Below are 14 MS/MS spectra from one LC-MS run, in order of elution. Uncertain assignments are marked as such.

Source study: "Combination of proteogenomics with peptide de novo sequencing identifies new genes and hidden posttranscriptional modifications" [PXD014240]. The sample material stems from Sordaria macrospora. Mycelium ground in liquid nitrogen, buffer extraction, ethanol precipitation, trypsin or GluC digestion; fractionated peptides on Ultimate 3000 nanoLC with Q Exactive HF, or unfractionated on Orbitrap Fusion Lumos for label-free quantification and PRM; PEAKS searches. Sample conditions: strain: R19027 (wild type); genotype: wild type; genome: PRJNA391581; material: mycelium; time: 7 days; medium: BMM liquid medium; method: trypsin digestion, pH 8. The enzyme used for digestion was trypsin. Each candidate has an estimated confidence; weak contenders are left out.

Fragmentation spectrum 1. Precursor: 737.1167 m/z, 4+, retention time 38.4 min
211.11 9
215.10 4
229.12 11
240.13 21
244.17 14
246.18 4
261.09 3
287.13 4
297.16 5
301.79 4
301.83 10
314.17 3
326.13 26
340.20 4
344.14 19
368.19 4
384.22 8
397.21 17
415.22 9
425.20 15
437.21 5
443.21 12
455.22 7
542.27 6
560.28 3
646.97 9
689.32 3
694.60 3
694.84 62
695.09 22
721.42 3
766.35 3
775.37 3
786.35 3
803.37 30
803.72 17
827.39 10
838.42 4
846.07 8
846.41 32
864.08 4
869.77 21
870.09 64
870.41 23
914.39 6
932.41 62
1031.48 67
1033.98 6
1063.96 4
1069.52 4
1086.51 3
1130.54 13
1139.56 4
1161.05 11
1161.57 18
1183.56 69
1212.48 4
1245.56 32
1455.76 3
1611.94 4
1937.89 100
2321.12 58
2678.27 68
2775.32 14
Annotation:
246.18 → y2 +VK
721.42 → y7
1086.51 → y10 +M[Dioxidation]SD
1183.56 → y11 +P
775.37 → y14 2+ +TQH
1937.89 → y17 +PQY
2321.12 → y21
1161.05 → y21 2+
846.07 → y24 3+ +GAS
869.77 → y25 3+ +A
2678.27 → y26 +A
2775.32 → y27 +P
803.72 → b24 3+
766.35 → y14-H2O 2+
240.13 → int APA
297.16 → int PAAG
368.19 → int PAAGA
384.22 → int PSAK
455.22 → int PAAGAS
Possible sequences:
  VAPAAGASPSAKPQYTQHPM[Dioxidation]SDAIGSFVK | 0.40

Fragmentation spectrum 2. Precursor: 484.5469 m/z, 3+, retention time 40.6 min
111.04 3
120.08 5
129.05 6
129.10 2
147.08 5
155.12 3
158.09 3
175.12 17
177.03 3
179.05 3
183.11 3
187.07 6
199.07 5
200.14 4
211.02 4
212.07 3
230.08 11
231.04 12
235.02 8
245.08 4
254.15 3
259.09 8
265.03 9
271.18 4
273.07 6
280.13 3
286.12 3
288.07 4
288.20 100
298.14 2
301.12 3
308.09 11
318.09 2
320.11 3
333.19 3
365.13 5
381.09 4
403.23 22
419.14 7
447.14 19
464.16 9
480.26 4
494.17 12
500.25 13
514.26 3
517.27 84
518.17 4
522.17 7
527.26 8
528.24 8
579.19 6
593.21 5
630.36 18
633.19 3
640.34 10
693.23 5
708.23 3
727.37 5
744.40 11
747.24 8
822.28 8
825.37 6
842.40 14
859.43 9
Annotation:
175.12 → y1 +R
288.20 → y2 +L
403.23 → y3 +D
517.27 → y4 +N
630.36 → y5 +I
744.40 → y6 +N
859.43 → y7 +D
522.17 → b2 +C[Glutathione]L
593.21 → b3 +A
708.23 → b4 +D
822.28 → b5 +N
158.09 → y1-NH3
271.18 → y2-NH3
500.25 → y4-NH3
727.37 → y6-NH3
842.40 → y7-NH3
381.09 → a1
187.07 → int AD
230.08 → int DN
301.12 → int ADN
Possible sequences:
  C[Glutathione]LADNINDLR | 0.85
Modifications: glutathionylation on C1
Calculated mass: 1450.6181 Da
Error: +0.6 ppm
Backbone bonds with an ion: 8 of 9

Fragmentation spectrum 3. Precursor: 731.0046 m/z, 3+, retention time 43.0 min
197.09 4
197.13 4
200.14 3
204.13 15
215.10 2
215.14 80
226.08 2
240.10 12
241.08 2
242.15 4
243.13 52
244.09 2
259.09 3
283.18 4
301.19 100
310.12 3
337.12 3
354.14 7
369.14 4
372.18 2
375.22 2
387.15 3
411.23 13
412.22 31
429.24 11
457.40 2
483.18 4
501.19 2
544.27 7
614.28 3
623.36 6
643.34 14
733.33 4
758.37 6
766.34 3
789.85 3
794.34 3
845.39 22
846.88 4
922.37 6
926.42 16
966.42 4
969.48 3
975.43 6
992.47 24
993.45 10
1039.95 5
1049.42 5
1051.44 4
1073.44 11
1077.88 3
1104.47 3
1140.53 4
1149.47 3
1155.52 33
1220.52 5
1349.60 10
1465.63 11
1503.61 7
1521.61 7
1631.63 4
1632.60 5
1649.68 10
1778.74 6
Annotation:
204.13 → y2 +GK
301.19 → y3 +P
429.24 → y4 +Q
544.27 → y5 +D
643.34 → y6 +V
758.37 → y7 +D
845.39 → y8 +S
992.47 → y9 +F
1155.52 → y10 +Y
1349.60 → y12 +GH
243.13 → b2 +IE
372.18 → b3 +E
614.28 → b5 +QN
283.18 → y3-H2O
411.23 → y4-H2O
412.22 → y4-NH3
975.43 → y9-NH3
966.42 → y17-NH3 2+
215.14 → a2
215.10 → int DV
241.08 → int EE-H2O
244.09 → int DQ
259.09 → int EE
310.12 → int N[Deamidated]GH
369.14 → int EEQ-H2O
387.15 → int EEQ
Possible sequences:
  IEEQNLN[Deamidated]GHYFSDVDQPGK | 0.85
Modifications: deamidation on N7
Calculated mass: 2189.9865 Da
Error: +2.5 ppm
Backbone bonds with an ion: 13 of 18

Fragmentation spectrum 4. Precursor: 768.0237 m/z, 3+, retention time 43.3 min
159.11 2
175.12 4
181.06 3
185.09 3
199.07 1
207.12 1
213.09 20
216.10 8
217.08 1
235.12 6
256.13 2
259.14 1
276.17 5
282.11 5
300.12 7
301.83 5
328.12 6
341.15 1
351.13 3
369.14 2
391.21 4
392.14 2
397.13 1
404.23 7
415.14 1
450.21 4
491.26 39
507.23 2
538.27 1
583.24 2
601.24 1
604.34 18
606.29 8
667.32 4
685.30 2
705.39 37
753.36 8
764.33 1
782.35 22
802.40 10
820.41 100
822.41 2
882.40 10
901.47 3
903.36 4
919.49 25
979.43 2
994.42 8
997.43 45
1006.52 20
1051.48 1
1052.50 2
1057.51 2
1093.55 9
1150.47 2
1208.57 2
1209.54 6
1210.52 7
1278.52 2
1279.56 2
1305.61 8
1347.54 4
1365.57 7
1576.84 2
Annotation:
175.12 → y1 +R
276.17 → y2 +T
404.23 → y3 +Q
491.26 → y4 +S
604.34 → y5 +L
705.39 → y6 +T
820.41 → y7 +D
919.49 → y8 +V
1006.52 → y9 +S
1093.55 → y10 +S
1208.57 → y11 +D
1305.61 → y12 +P
216.10 → b2 +SQ
450.21 → b4 +PH
507.23 → b5 +G
606.29 → b6 +V
753.36 → b7 +F
882.40 → b8 +E
997.43 → b9 +D
259.14 → y2-NH3
802.40 → y7-H2O
901.47 → y8-H2O
538.27 → y10-H2O 2+
199.07 → b2-NH3
979.43 → b9-H2O
1278.52 → b12-H2O
1365.57 → b13-H2O
185.09 → int DP-CO
207.12 → int PH-CO
213.09 → int DP
217.08 → int DT
235.12 → int PH
282.11 → int PDS-H2O
300.12 → int PDS
328.12 → int DPD
391.21 → int PHGV
392.14 → int FED
415.14 → int DPDS
667.32 → int PHGVFE
Possible sequences:
  SQPHGVFEDPDSSVDTLSQTR | 0.99
Modifications: none
Calculated mass: 2301.0509 Da
Error: -0.7 ppm
Backbone bonds with an ion: 18 of 20

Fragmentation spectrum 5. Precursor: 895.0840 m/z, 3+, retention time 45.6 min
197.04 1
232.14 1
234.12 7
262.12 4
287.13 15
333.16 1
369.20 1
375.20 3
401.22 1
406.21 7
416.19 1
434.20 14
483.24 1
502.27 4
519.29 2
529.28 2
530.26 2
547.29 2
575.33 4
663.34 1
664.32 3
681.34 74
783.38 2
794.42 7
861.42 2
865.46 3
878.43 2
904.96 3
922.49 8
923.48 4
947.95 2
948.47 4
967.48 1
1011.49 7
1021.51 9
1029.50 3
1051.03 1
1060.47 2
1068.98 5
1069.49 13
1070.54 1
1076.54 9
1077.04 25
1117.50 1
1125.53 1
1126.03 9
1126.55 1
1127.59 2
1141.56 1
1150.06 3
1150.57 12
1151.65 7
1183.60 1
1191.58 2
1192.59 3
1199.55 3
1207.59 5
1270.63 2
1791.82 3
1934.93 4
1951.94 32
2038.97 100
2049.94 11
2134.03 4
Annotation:
232.14 → y2 +GR
369.20 → y3 +H
483.24 → y4 +N
681.34 → y6 +PT
794.42 → y7 +I
865.46 → y8 +A
922.49 → y9 +G
1126.55 → y11 +GF
1183.60 → y12 +G
1270.63 → y13 +S
2049.94 → y20
1068.98 → y21 2+ +S
1125.53 → y22 2+ +L
287.13 → b3 +TAN
434.20 → b4 +F
547.29 → b5 +L
1021.51 → b10
663.34 → y6-H2O
664.32 → y6-NH3
947.95 → y19-H3PO4 2+
1951.94 → y20-H3PO4
2038.97 → y21-H3PO4
1060.47 → y21-NH3 2+
1076.54 → y22-H3PO4 2+
1150.06 → y23-H3PO4 2+
416.19 → b4-H2O
529.28 → b5-H2O
530.26 → b5-NH3
1791.82 → b19-H3PO4
406.21 → a4
519.29 → a5
234.12 → int NF-CO
262.12 → int NF
333.16 → int ANF
375.20 → int NFL
Possible sequences:
  TANFLSGSSRPQS[Phospho]SGGFGAIPTNHGR | 0.70
  TANFLSGS[Phospho]SRPQSSGGFGAIPTNHGR | 0.10
  TANFLSGSS[Phospho]RPQSSGGFGAIPTNHGR | 0.10
  TANFLSGSSRPQSS[Phospho]GGFGAIPTNHGR | 0.05
Same sequence; the site is what is uncertain.

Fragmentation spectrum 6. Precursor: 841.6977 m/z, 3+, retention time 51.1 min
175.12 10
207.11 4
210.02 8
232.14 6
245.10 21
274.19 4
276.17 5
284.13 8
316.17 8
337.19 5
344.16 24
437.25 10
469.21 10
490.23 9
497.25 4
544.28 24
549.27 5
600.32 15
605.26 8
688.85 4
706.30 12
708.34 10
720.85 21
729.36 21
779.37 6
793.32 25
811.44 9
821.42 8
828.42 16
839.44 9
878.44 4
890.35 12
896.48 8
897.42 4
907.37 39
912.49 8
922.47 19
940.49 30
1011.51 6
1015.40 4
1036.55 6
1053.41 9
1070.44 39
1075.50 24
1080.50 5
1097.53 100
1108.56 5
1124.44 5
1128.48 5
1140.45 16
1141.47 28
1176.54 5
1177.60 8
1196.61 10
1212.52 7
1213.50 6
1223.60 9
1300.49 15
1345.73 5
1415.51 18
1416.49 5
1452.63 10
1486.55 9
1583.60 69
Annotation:
175.12 → y1 +R
232.14 → y2 +G
490.23 → y4 +EE
605.26 → y5 +D
706.30 → y6 +T
793.32 → y7 +S
907.37 → y8 +N
1070.44 → y9 +Y
1141.47 → y10 +A
1212.52 → y11 +A
276.17 → b2 +FK
779.37 → b7
1080.50 → b9 +WD
1452.63 → b13
344.16 → y3-NH3
890.35 → y8-NH3
1053.41 → y9-NH3
1124.44 → y10-NH3
Possible sequences:
  FKVSEGMWDETAAYNSTDEEGR via the M+1 peak | 0.99
Modifications: none
Calculated mass: 2521.0703 Da
Backbone bonds with an ion: 13 of 21

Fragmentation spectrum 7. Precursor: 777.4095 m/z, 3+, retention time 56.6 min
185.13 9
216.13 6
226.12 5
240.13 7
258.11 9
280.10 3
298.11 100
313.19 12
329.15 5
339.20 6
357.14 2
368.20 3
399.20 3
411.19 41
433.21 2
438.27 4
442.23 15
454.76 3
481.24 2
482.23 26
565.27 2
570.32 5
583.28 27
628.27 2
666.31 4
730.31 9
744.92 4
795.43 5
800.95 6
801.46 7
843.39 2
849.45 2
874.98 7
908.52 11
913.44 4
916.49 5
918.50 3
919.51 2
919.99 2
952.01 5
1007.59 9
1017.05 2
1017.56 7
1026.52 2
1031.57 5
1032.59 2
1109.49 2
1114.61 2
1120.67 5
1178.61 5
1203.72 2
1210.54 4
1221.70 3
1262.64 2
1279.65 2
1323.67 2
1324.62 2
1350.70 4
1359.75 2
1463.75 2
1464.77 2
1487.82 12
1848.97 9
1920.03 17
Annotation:
298.11 → y2 +C[Trioxidation]K
411.19 → y3 +L
482.23 → y4 +A
583.28 → y5 +T
730.31 → y6 +M[Oxidation]
843.39 → y7 +L
1109.49 → y9 +HE
1210.54 → y10 +T
185.13 → b2 +LA
313.19 → b3 +Q
442.23 → b4 +E
570.32 → b5 +K
795.43 → b7 +PQ
908.52 → b8 +I
454.76 → b8 2+
1007.59 → b9 +V
1120.67 → b10 +I
1221.70 → b11 +T
1487.82 → b13 +HE
800.95 → b14 2+ +L
1848.97 → b16 +M[Oxidation]T
1920.03 → b17 +A
1017.05 → b18 2+ +L
280.10 → y2-H2O
565.27 → y5-H2O
666.31 → y6-CH4SO
357.14 → y6-NH3 2+
1203.72 → b11-H2O
916.49 → b16-NH3 2+
952.01 → b17-NH3 2+
226.12 → int PQ
258.11 → int QE
329.15 → int AQE
339.20 → int PQI
433.21 → int LM[Oxidation]TA
438.27 → int PQIV
481.24 → int ITHE
Possible sequences:
  LAQEKPQIVITHELM[Oxidation]TALC[Trioxidation]K | 0.85
Modifications: oxidation on M15 and trioxidation on C19
Calculated mass: 2329.2022 Da
Error: +1.9 ppm
Backbone bonds with an ion: 15 of 19

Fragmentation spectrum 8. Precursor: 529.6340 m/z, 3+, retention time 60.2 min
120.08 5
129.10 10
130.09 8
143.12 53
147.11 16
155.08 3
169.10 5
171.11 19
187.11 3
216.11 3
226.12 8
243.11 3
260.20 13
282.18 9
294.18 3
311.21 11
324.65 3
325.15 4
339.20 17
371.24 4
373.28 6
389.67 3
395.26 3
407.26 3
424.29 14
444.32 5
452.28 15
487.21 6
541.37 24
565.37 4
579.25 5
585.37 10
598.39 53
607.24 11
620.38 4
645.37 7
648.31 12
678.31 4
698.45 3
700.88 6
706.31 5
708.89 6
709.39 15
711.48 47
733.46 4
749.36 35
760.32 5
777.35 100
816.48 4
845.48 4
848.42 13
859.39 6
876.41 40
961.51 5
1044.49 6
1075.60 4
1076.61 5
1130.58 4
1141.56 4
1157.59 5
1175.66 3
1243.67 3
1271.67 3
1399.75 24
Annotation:
147.11 → y1 +K
260.20 → y2 +I
373.28 → y3 +L
444.32 → y4 +A
541.37 → y5 +P
598.39 → y6 +G
711.48 → y7 +I
708.89 → y13 2+
171.11 → b2 +AV
777.35 → b7
876.41 → b8 +V
129.10 → y1-H2O
130.09 → y1-NH3
1399.75 → y13-NH3
760.32 → b7-NH3
859.39 → b8-NH3
143.12 → a2
749.36 → a7
848.42 → a8
155.08 → int GP
169.10 → int PA
226.12 → int GPA
243.11 → int QN
282.18 → int PAL
339.20 → int IGPA
395.26 → int PALI
Possible sequences:
  AVQNVNEVIGPALIK plus a sodium ion in place of a proton (+21.982 Da), site not determined | 0.90

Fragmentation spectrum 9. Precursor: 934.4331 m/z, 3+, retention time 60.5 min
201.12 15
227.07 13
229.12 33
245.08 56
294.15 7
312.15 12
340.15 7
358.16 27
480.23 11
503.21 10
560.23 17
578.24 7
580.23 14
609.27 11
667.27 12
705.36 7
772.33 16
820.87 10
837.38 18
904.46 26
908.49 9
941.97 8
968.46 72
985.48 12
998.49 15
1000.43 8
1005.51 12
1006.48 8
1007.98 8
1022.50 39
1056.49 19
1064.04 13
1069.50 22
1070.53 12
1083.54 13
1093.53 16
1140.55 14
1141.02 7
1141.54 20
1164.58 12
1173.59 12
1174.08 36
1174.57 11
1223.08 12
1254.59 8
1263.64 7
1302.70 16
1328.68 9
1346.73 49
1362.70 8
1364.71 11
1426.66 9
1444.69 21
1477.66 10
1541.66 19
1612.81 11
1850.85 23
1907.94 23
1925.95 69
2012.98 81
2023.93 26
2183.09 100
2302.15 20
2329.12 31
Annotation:
1006.48 → y9
1444.69 → y13
2023.93 → y18
1141.02 → y21 2+ +GLS
245.08 → b2 +ED
358.16 → b3 +I
578.24 → b5 +YG
908.49 → y9-H3PO4
1346.73 → y13-H3PO4
1612.81 → y15-H3PO4
1925.95 → y18-H3PO4
2012.98 → y19-H3PO4
2183.09 → y21-H3PO4
1173.59 → y22-H3PO4 2+
227.07 → b2-H2O
340.15 → b3-H2O
503.21 → b4-H2O
560.23 → b5-H2O
201.12 → int LS
229.12 → int DI
580.23 → int PTDEH
Possible sequences:
  EDIYGLSPTDEHPPPFPPRPTSS[Phospho]GK | 0.40
  EDIYGLSPTDEHPPPFPPRPTS[Phospho]SGK | 0.30
  EDIYGLSPTDEHPPPFPPRPT[Phospho]SSGK | 0.15
Same sequence; the site is what is uncertain.

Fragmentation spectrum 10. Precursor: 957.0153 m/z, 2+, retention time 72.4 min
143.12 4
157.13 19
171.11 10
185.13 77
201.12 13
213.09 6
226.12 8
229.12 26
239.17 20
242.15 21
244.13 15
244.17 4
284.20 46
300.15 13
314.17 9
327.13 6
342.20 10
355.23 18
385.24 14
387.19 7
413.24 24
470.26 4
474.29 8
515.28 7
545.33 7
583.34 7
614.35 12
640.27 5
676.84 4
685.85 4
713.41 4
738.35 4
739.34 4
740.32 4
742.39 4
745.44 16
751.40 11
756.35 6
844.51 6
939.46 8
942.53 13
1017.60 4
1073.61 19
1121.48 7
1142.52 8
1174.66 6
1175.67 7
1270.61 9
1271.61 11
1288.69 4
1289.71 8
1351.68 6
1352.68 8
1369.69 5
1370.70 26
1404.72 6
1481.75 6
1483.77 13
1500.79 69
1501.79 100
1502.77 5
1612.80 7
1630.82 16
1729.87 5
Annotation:
474.29 → y4
545.33 → y5 +A
745.44 → y7 +SL
844.51 → y8 +V
1073.61 → y11 +GTA
1174.66 → y12 +T
1288.69 → y13 +N
1500.79 → y15 +PD
185.13 → b2 +IA
284.20 → b3 +V
413.24 → b4 +E
1483.77 → y15-NH3
742.39 → y15-NH3 2+
1612.80 → y16-NH3
1351.68 → b14-NH3
157.13 → a2
385.24 → a4
300.15 → int AVE
327.13 → int PDN
387.19 → int SLAD
1175.67 → y12 M+1
1352.68 → b14-NH3 M+1
1501.79 → y15 M+1
Possible sequences:
  IAVEPDNTGTAVSLADKVL | 0.99
Modifications: none
Calculated mass: 1912.0153 Da
Error: +0.4 ppm
Backbone bonds with an ion: 10 of 18

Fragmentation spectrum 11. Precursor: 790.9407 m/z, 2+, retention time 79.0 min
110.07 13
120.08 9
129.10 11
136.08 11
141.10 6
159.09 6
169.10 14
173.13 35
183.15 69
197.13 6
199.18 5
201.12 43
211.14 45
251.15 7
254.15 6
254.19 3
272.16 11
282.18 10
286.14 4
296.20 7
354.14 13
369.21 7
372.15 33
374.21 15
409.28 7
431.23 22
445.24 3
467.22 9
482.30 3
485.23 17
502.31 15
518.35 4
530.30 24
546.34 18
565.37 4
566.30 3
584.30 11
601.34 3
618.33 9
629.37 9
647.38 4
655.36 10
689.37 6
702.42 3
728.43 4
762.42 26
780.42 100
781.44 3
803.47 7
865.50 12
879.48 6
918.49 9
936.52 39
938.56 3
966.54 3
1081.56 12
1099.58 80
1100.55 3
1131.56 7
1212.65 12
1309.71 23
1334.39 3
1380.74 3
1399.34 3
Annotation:
372.15 → y3 +HTD
485.23 → y4 +L
584.30 → y5 +V
780.42 → y7 +PV
879.48 → y8 +V
936.52 → y9 +G
1099.58 → y10 +Y
1212.65 → y11 +I
1309.71 → y12 +P
655.36 → y12 2+
1380.74 → y13 +A
201.12 → b2 +SI
272.16 → b3 +A
369.21 → b4 +P
482.30 → b5 +I
354.14 → y3-H2O
467.22 → y4-H2O
566.30 → y5-H2O
762.42 → y7-H2O
1081.56 → y10-H2O
254.15 → b3-H2O
173.13 → a2
141.10 → int AP-CO
169.10 → int AP
183.15 → int PI-CO
197.13 → int VP
211.14 → int PI
251.15 → int LH
282.18 → int IAP
296.20 → int VPV
374.21 → int PIY
409.28 → int PVVL
431.23 → int PIYG
445.24 → int APIY
530.30 → int PIYGV
546.34 → int PVVLH
647.38 → int PVVLHT
110.07 → immonium H
136.08 → immonium Y
Possible sequences:
  SIAPIYGVPVVLHTD | 0.99
Modifications: none
Calculated mass: 1579.8610 Da
Error: +3.7 ppm
Backbone bonds with an ion: 10 of 14

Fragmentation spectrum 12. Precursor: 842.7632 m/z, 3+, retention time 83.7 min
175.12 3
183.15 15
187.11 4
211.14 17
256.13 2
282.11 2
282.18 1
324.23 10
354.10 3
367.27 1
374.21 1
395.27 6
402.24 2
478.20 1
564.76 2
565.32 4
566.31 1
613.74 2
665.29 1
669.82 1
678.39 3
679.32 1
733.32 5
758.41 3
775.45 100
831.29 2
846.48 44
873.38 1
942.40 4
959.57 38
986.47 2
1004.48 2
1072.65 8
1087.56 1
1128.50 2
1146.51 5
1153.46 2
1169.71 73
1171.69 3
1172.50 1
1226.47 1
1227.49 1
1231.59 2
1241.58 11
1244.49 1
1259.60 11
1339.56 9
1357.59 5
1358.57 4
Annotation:
175.12 → y1 +R
402.24 → y3 +VQ
565.32 → y4 +Y
678.39 → y5 +L
775.45 → y6 +P
846.48 → y7 +A
959.57 → y8 +L
1072.65 → y9 +L
1169.71 → y10 +P
187.11 → b2 +SV
354.10 → b3 +S[Phospho]
831.29 → b7
1244.49 → b11
1357.59 → b12 +L
758.41 → y6-NH3
256.13 → b3-H3PO4
733.32 → b7-H3PO4
1146.51 → b11-H3PO4
1226.47 → b11-H2O
1227.49 → b11-NH3
613.74 → b11-H2O 2+
1259.60 → b12-H3PO4
1339.56 → b12-H2O
183.15 → int LP-CO
211.14 → int LP
282.18 → int LAP
324.23 → int LPL
374.21 → int PLY
395.27 → int PLLA
478.20 → int PDQH
Possible sequences:
  SVS[Phospho]PDQHPTQSLPLLAPLYVQR | 0.95
Modifications: phosphorylation on S3
Calculated mass: 2525.2679 Da
Error: -0.1 ppm
Backbone bonds with an ion: 13 of 21

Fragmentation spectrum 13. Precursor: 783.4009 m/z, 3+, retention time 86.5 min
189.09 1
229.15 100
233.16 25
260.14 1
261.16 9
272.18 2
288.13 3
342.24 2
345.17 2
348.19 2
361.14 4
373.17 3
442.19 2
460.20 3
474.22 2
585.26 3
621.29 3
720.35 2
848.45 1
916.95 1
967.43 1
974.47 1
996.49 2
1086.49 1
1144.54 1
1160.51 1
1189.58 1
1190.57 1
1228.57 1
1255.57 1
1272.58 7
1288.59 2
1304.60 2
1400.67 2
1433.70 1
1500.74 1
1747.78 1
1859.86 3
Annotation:
229.15 → y2 +PL
342.24 → y3 +I
1500.74 → y12
261.16 → b2 +FL
348.19 → b3 +S
621.29 → b6 +TGD
720.35 → b7 +V
848.45 → b8 +K
1189.58 → b11 +PED
1304.60 → b12 +D
233.16 → a2
189.09 → int ST
260.14 → int TW-CO
288.13 → int TW
345.17 → int WW-CO
361.14 → int STGD
373.17 → int WW
460.20 → int DDKT
474.22 → int TWW
585.26 → int PEDDK
Possible sequences:
  FLSTGDVKPEDDKTTWWIPL | 0.90
Modifications: none
Calculated mass: 2347.1736 Da
Error: +3.1 ppm
Backbone bonds with an ion: 9 of 19

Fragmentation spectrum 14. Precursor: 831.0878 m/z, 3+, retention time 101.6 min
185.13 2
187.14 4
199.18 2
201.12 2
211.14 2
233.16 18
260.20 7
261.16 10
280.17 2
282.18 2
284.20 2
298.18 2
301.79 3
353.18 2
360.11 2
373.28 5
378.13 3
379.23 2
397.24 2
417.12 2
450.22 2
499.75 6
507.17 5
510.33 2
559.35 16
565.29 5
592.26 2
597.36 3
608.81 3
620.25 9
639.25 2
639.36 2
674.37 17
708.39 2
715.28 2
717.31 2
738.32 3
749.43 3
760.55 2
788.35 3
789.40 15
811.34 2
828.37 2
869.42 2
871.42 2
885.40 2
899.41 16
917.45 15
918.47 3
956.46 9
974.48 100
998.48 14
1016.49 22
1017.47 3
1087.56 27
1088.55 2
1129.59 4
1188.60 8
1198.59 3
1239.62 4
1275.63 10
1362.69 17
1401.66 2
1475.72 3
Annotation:
260.20 → y2 +LK
373.28 → y3 +I
187.14 → y3 2+
559.35 → y5 +GE
674.37 → y6 +N[Deamidated]
789.40 → y7 +D
917.45 → y8 +Q
974.48 → y9 +G
1087.56 → y10 +I
1188.60 → y11 +T
1275.63 → y12 +S
1362.69 → y13 +S
261.16 → b2 +IF
620.25 → b5 +DDE
717.31 → b6 +P
1016.49 → b9 +LSV
1129.59 → b10 +L
956.46 → y9-H2O
899.41 → b8-H2O
998.48 → b9-H2O
1198.59 → b11-H2O
233.16 → a2
592.26 → a5
201.12 → int LS
211.14 → int PL
280.17 → int PLS-H2O
298.18 → int PLS
360.11 → int DDE
378.13 → int FDD
397.24 → int PLSV
507.17 → int FDDE
510.33 → int PLSVL
597.36 → int PLSVLS
Possible sequences:
  IFDDEPLSVLSSTIGQDN[Deamidated]GEILK | 0.99
Modifications: deamidation on N18
Calculated mass: 2490.2377 Da
Error: +1.5 ppm
Backbone bonds with an ion: 15 of 22